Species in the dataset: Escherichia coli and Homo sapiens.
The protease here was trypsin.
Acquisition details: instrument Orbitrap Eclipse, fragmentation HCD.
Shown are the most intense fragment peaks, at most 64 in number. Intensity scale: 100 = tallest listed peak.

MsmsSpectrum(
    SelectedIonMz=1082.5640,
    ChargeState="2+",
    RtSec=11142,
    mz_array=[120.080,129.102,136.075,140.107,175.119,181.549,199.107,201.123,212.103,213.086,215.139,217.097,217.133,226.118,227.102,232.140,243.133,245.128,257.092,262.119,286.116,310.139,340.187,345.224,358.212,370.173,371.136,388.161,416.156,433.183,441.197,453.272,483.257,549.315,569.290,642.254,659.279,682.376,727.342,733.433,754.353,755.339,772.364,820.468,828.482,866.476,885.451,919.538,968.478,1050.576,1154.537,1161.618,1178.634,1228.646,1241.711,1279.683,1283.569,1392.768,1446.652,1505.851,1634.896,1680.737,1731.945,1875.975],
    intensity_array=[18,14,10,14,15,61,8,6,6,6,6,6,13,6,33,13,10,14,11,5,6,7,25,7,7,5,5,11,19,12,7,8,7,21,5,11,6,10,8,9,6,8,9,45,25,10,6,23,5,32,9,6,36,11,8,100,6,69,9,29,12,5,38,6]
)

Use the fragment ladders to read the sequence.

The uncharged mass of the precursor at m/z 1082.5640 (2+) is 2163.113 Da.

Here is the y series, read from the C-terminus and starting from water plus a proton (19.018):
y1 175.119: +156.101 = R
y2 232.140: +57.021 = G
y3 345.224: +113.084 = L/I
y5 549.315: +204.091 = perhaps F + G (order unknown)
y 733.433: +184.118 = perhaps A + L/I (order unknown)
y 820.468: +87.035 = S
y 919.538: +99.070 = V
y 1050.576: +131.038 = M
y 1178.634: +128.058 = Q
y 1279.683: +101.049 = T
y 1392.768: +113.085 = L/I
y 1505.851: +113.083 = L/I
y 1634.896: +129.045 = E
y 1731.945: +97.049 = P
Step from the final y ion to the whole peptide (MH+): 432.18 = a gap of unknown composition

Series: b; read from: N-terminus; start: a proton (1.007):
b 262.119: +261.112 = perhaps F + N (order unknown)
b 433.183: +171.064 = perhaps G + N (order unknown)
b 659.279: +226.096 = perhaps E + P (order unknown)
b 772.364: +113.085 = L/I
b 885.451: +113.087 = L/I

Result: [gap 261.112][gap 171.064]PELLTQMVS[gap 184.118][gap 204.091]LGR, incomplete where a mass is shown. L = Leu or Ile.

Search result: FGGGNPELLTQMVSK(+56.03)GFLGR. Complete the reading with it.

261.112: FGG, 261.111 by calculation
171.064: GN, 171.064 by calculation
184.118: K(+56.03), 184.121 by calculation
204.091: GF, 204.090 by calculation
The peptide's calculated mass is 2163.115 Da.

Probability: 0.90
Marked peaks:
* 1279.683 = y11
* 1392.768 = y12
* 820.468 = y7
* 1731.945 = y15
* 1178.634 = y10
* 227.102 = int. PE
* 1050.576 = y9
* 1505.851 = y13
* 340.187 = int. PEL
* 919.538 = y8
* 549.315 = y5
* 416.156 = b5-NH3
* 120.080 = imm. F
* 175.119 = y1
* 232.140 = y2
* 433.183 = b5
* 1634.896 = y14
* 642.254 = b7-NH3
* 682.376 = int. PELLTQ
* 243.133 = int. EL
* 866.476 = y15^2
* 772.364 = b8
* 733.433 = y6
* 755.339 = b8-NH3
* 199.107 = int. PE-CO
* 453.272 = int. PELL
* 345.224 = y3
* 1161.618 = y10-NH3
* 659.279 = b7
* 212.103 = int. NP
* 215.139 = int. LT
* 754.353 = b8-H2O
* 885.451 = b9
* 286.116 = int. GGGN
* 262.119 = b3
* 968.478 = b10-H2O